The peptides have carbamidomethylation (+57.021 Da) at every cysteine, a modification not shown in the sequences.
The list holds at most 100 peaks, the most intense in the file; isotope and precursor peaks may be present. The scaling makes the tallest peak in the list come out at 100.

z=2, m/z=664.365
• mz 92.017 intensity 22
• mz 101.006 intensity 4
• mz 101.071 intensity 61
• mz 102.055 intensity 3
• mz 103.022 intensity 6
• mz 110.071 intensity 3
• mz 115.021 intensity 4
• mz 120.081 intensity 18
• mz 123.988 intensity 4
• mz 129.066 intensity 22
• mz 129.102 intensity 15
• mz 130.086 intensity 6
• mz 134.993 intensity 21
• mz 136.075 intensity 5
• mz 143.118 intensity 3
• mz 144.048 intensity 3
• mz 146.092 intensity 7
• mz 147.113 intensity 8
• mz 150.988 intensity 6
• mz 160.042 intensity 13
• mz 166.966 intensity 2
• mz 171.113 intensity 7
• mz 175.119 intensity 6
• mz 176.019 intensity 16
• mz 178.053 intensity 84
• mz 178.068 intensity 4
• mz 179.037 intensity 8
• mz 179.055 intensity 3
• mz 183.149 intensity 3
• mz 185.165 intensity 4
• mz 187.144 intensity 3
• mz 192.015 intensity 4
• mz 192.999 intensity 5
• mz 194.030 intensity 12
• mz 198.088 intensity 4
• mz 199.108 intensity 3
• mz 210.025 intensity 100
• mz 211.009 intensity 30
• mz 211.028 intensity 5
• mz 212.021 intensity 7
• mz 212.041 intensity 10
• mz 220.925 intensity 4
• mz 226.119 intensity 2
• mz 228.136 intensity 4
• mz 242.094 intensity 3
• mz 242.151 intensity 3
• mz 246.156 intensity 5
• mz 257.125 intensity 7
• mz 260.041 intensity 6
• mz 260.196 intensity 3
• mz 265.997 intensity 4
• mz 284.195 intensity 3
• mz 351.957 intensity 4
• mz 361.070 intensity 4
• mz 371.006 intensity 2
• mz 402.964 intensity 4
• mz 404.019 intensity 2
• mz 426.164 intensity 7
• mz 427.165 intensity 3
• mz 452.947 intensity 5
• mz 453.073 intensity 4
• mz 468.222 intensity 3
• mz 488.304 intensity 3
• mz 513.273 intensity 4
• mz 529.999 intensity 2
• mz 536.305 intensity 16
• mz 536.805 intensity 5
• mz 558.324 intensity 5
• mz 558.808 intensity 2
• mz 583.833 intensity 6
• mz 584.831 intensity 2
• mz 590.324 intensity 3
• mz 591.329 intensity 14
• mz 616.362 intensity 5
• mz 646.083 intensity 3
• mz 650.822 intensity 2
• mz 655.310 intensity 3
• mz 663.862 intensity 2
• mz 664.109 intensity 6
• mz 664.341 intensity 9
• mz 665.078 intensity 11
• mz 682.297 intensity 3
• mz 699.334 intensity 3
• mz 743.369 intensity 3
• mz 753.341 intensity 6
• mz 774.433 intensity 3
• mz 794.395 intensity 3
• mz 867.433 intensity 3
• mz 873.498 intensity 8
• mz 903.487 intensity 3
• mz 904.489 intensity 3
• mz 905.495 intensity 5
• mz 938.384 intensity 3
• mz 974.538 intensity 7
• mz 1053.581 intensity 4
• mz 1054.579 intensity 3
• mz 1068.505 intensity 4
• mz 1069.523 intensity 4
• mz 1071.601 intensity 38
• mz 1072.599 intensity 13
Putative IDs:
1. GAQPTGTVQDILK (very high)
Chemical formula: C57H98N16O20
Monoisotopic mass: 1326.7143 Da
Explained intensity: 28%
Bonds covered: 8 of 12
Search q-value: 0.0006
From protein: Small ribosomal subunit protein bS16c (rps16, Q3C1G1)
Precursor neutral mass: 1326.715 Da
Order not fixed by the main ion series: G1-A2, G6-V8, D10-I11
Fragment assignments:
147.113 → y1
260.196 → y2
488.304 → y4
616.362 → y5
873.498 → y8
974.538 → y9
1071.601 → y10
536.305 → y10²⁺
129.066 → b2
257.125 → b3
129.102 → y1-H2O
130.086 → y1-NH3
1053.581 → y10-H2O
591.329 → y11-H2O²⁺
101.071 → a2
536.805 → y10²⁺ iso1
1054.579 → y10-H2O iso1
1072.599 → y10 iso1

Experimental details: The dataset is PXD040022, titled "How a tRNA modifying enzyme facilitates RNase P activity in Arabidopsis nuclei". Species of origin: Nicotiana benthamiana. Transient expression in N. benthamiana leaves; anti-HA and/or anti-FLAG immunoprecipitation; eluted proteins trypsin digested; nanoLC-ESI-MS/MS on Q Exactive Plus. Recorded for this sample: material: leaves; extract: immunoprecipitation. Proteolytic enzyme: trypsin.